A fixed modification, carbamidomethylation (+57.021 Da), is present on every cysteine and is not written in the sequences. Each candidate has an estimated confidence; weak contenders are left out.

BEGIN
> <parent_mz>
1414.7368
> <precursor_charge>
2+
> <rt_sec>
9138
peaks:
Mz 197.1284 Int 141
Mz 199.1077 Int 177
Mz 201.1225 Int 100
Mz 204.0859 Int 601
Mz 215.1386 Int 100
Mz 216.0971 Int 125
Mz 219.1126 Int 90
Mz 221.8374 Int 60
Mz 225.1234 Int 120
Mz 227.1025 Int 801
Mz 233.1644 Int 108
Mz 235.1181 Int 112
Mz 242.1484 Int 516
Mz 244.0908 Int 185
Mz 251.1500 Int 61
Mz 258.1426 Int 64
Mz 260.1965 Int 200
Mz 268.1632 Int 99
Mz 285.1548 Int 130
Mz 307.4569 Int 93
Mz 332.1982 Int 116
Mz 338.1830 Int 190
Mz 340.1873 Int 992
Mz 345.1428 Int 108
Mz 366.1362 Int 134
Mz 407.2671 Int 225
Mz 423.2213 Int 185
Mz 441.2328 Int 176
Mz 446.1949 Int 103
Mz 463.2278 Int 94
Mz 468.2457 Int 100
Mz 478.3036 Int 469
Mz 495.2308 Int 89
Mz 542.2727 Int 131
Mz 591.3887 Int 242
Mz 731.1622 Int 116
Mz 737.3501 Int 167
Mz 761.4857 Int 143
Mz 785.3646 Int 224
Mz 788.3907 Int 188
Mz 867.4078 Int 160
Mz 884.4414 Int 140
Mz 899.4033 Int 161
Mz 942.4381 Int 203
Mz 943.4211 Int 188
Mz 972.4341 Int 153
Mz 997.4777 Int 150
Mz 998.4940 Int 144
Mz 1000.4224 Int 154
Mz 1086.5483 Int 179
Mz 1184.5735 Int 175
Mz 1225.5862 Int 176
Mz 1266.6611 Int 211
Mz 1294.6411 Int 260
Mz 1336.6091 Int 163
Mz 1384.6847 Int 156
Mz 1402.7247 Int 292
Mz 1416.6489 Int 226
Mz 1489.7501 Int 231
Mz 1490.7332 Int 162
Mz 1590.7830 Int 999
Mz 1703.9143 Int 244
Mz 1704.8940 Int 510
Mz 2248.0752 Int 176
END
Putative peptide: IQPELTTNEVITSHDSSTNGLIAFIK
Assignment confidence: very likely
Modifications: none
Monoisotopic mass: 2827.4604 Da
Share of listed intensity explained: 39%
Bonds covered: 11 of 25
From protein: Glucose-6-phosphate isomerase (G4VPH5)
Species: Schistosoma mansoni
Precursor neutral mass: 2827.459 Da
Peaks accounted for: 225.1234 (b2-NH3+), 242.1484 (b2+), 260.1965 (y2+), 285.1548 (int NGL), 332.1982 (int IAF), 340.1873 (int PEL), 345.1428 (int TNE), 407.2671 (y3+), 441.2328 (int PELT), 468.2457 (b4+), 478.3036 (y4+), 591.3887 (y5+), 761.4857 (y7+), 1402.7247 (y13+), 1489.7501 (y14+), 1590.7830 (y15+), 1703.9143 (y16+)

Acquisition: The biological source of the sample is Schistosoma mansoni. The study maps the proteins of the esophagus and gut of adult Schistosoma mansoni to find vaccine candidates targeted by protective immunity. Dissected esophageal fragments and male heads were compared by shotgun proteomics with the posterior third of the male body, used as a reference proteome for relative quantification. Sample conditions: material: male posterior third (back end); time: adult, 45 days after mouse infection; sex: male. Cleavage enzyme: trypsin.